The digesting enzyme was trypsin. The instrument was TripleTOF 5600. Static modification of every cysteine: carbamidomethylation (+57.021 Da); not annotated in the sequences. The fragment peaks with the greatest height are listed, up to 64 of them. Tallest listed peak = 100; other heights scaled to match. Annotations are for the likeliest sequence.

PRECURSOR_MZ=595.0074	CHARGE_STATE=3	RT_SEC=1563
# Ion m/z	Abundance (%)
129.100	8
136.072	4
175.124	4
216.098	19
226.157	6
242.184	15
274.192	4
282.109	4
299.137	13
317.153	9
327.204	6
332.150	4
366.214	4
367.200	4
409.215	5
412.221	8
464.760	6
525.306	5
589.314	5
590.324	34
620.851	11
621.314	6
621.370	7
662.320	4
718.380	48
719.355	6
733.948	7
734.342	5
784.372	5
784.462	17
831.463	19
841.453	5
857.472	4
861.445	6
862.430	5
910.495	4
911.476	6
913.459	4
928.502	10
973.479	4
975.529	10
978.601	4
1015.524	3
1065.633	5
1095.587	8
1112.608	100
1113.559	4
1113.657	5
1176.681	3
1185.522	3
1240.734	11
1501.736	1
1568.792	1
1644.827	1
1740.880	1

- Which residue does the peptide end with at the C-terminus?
  R, that is, arginine.

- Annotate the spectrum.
  m/z 1112.608: y10
m/z 718.380: y6
m/z 590.324: y5
m/z 831.463: y7
m/z 216.098: b2
m/z 784.462: y14++
m/z 242.184: int IK
m/z 299.137: b3-H2O
m/z 620.851: y11++
m/z 1095.587: y10-NH3
m/z 412.221: b4-H2O
m/z 733.948: y13++
m/z 327.204: b6-H2O++
m/z 226.157: int KP
m/z 464.760: y8++
m/z 525.306: b5-H2O
m/z 1065.633: b10
m/z 274.192: y2
m/z 910.495: y8-H2O
m/z 1176.681: b11-NH3

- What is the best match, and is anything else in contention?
  SQTIIKPSPIQSQTVR
Confidence: almost certain, 99%
Also possible: none

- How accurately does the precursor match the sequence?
  Taking 595.0073 as the calculated m/z, the error equals +0.2 ppm.

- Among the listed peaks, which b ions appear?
  b2 and b10.

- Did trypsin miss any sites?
  None.

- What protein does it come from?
  Plakophilin-1-like (LOC109048626, A0A9Q9VP50), residues 135 to 150 (not unique: other genes encoding it, 1).